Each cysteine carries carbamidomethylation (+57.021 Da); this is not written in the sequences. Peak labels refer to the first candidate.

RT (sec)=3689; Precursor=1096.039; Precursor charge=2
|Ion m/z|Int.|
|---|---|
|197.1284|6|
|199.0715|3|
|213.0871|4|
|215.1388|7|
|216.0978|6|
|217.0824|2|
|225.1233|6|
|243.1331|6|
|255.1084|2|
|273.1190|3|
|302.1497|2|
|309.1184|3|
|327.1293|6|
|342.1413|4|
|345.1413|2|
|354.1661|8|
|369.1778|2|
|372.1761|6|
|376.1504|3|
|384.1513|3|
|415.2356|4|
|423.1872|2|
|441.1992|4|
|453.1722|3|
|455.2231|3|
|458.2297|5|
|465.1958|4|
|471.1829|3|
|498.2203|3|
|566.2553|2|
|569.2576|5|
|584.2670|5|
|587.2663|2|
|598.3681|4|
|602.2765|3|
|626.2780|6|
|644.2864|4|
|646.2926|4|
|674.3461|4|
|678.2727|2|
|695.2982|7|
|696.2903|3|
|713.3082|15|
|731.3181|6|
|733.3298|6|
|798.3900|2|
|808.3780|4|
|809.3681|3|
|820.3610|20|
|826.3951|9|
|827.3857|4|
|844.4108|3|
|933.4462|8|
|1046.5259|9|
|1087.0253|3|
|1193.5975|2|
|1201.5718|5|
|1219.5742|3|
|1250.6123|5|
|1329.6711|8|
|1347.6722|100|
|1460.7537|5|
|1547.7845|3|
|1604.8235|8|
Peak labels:
- 199.0715: int ES-H2O
- 215.1388: a2
- 216.0978: int SQ
- 217.0824: int ES
- 225.1233: b2-H2O
- 243.1331: b2
- 255.1084: int SQG-H2O
- 273.1190: int SQG
- 302.1497: int PGF
- 327.1293: int ESQ-H2O
- 345.1413: int ESQ
- 354.1661: b3-H2O
- 372.1761: b3
- 415.2356: int IPGF
- 441.1992: b4-H2O
- 458.2297: y4
- 569.2576: b5-H2O
- 587.2663: b5
- 626.2780: b6-H2O
- 644.2864: b6
- 646.2926: y6
- 674.3461: y13++
- 713.3082: b7-H2O
- 731.3181: b7
- 733.3298: y7
- 820.3610: y8
- 826.3951: b8-H2O
- 827.3857: b8-NH3
- 844.4108: b8
- 933.4462: y9
- 1046.5259: y10
- 1087.0253: precursor-H2O++
- 1193.5975: y11
- 1250.6123: y12
- 1329.6711: y13-H2O
- 1347.6722: y13
- 1460.7537: y14
- 1547.7845: y15
- 1604.8235: y16
Candidate peptides: {"EIESQGSIPGFLISSGMSSHK": "99%"}
Elemental formula: C94H151N25O33S
Matched intensity: 78%
Measured neutral mass: 2190.063 Da
Residues the ladder does not order: E1-I2, S4-Q5, G16-M17, S18-K21

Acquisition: The material is from Homo sapiens. Digestion: trypsin. Fragmentation | HCD.